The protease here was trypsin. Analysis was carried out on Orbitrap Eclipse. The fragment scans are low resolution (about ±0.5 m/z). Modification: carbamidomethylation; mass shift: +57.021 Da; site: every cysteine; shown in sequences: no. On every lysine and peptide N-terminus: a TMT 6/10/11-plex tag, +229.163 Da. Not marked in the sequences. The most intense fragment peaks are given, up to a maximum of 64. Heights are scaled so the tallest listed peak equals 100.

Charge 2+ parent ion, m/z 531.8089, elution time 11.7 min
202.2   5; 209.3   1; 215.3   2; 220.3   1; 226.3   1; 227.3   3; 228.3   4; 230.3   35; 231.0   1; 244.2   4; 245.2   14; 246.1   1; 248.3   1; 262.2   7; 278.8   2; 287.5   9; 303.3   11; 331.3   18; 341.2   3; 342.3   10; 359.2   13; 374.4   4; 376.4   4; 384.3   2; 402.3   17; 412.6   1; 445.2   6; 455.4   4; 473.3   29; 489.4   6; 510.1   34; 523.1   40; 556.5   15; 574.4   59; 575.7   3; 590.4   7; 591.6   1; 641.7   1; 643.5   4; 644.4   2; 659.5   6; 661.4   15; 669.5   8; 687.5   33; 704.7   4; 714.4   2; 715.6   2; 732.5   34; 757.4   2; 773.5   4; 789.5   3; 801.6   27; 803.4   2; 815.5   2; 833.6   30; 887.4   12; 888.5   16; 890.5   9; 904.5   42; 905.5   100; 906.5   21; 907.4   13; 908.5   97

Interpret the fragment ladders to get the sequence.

The precursor's neutral mass is 1061.603 Da, given m/z 531.8089 and charge 2+.

y series, C-terminal end first, starting from the mass of water plus a proton (19.018):
y2 262.2: +243.2 = maybe D + Q, or E + N, or G + W, or R + S; order not shown
y3 376.4: +114.2 = N
y4 489.4: +113.0 = L/I
y5 590.4: +101.0 = T
y6 661.4: +71.0 = A
y7 732.5: +71.1 = A
Gap between the last y ion and the whole peptide (MH+): 330.1 = T with the terminal +229.16

b series, N-terminal residue first, counted from a proton (1.007):
b1 331.3: +330.3 = T with the terminal +229.16
b2 402.3: +71.0 = A
b3 473.3: +71.0 = A
b4 574.4: +101.1 = T
b5 687.5: +113.1 = L/I
b6 801.6: +114.1 = N
b7 888.5: +86.9 = S
Interval from the last b ion to the full peptide (MH+ less H2O): 156.1 = R

We match the spectrum to TAATLNSR, calculated mass 1061.603 Da. Caveat: nothing in these steps tells L from I.

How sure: very strong, 99%
Peak labels: y2-H2O at 244.2, y2-NH3 or y4^2 at 245.2, y2 at 262.2, a1 at 303.3, b1 at 331.3, y3-NH3 at 359.2, a2 at 374.4, y3 at 376.4, b2-H2O at 384.3, b2 at 402.3, b3-H2O at 455.4, b3 at 473.3, y4 at 489.4, p-H2O^2 at 523.1, b4-H2O at 556.5, b4 at 574.4, y5 at 590.4, y6-H2O at 643.5, a5 at 659.5, y6 at 661.4, b5-H2O at 669.5, b5 at 687.5, y7 at 732.5, a6 at 773.5, b6 at 801.6, b7 at 888.5